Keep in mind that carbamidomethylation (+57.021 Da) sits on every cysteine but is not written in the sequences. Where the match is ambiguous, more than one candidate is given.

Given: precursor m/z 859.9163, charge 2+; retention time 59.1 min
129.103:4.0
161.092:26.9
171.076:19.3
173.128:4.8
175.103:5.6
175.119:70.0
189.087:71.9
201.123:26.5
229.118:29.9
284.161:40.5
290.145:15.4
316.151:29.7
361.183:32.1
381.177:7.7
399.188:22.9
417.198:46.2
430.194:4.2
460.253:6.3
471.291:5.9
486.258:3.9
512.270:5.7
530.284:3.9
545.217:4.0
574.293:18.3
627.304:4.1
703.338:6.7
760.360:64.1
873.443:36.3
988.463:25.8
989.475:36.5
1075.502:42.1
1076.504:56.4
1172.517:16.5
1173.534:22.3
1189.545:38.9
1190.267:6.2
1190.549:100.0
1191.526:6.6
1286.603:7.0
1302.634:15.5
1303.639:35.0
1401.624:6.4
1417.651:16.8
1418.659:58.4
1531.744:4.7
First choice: TSIDLNSDLGENVADR - 99%
Molecular formula: C69H115N21O30
Monoisotopic mass: 1717.8119 Da
Share of listed intensity explained: 72%
Bonds covered: 14 of 15
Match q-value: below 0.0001
Residues whose order the peaks leave open: T1-S2
Assignments: 189.087 = b2 | 175.119 = y1 | 760.360 = y7 | 1076.504 = y10 13C | 417.198 = b4 | 1075.502 = y10 | 284.161 = b3-H2O | 1189.545 = y11 | 873.443 = y8 | 361.183 = y3 | 229.118 = internal ID | 316.151 = internal SID | 161.092 = a2 | 201.123 = internal SI | 988.463 = y9 | 399.188 = b4-H2O | 171.076 = b2-H2O | 574.293 = y5 | 1417.651 = y13 | 1172.517 = y11-NH3 | 1302.634 = y12 | 290.145 = y2 | 703.338 = y6 | 460.253 = y4 | 512.270 = b5-H2O | 173.128 = internal SI-CO | 430.194 = internal DLNS | 627.304 = b6-NH3 | 530.284 = b5

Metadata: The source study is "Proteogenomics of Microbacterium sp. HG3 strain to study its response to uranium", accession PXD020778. The sample was sourced from Microbacterium sp. Experimental condition: strain: HG3. Digestion was done with trypsin. MS used: Q Exactive HF.